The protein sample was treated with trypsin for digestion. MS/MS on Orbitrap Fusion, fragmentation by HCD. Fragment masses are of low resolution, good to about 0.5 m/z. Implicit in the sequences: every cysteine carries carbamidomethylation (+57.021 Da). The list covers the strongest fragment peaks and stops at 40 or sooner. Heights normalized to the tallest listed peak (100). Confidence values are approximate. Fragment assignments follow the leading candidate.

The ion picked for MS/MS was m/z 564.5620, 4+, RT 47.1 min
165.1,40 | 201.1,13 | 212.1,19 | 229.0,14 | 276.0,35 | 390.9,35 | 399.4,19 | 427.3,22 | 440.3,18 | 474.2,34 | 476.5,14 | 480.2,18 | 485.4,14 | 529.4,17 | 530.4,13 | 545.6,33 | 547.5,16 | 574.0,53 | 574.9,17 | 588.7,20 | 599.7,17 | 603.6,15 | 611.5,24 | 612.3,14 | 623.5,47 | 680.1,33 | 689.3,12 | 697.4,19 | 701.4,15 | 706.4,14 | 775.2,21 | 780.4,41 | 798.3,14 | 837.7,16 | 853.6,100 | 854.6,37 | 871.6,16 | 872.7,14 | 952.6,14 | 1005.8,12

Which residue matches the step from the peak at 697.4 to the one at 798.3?
A gap of 100.9 fits threonine (T), residue mass 101.0.

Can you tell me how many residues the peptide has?
A total of 21 residues.

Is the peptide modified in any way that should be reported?
No, there is none to report.

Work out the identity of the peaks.
y4 474.2, y5 611.5, y7 837.7, y8 952.6, y9++ 545.6, y10++ 574.0, y11++ 623.5, y12++ 680.1, b5 529.4, b7 697.4, b8 798.3, y6-H2O 706.4, y14++ or b8-H2O 780.4

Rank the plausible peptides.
{"RPSSTPATVLVGHDLIHAEVR": "99%"}

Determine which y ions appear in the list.
y4, y5, y7, y8, y9, y10, y11 and y12.

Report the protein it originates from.
Photosystem reaction center subunit H (BK022_23805, A0A1S1P0L6), residues 175 to 195 (other genes whose proteins hold it: 2).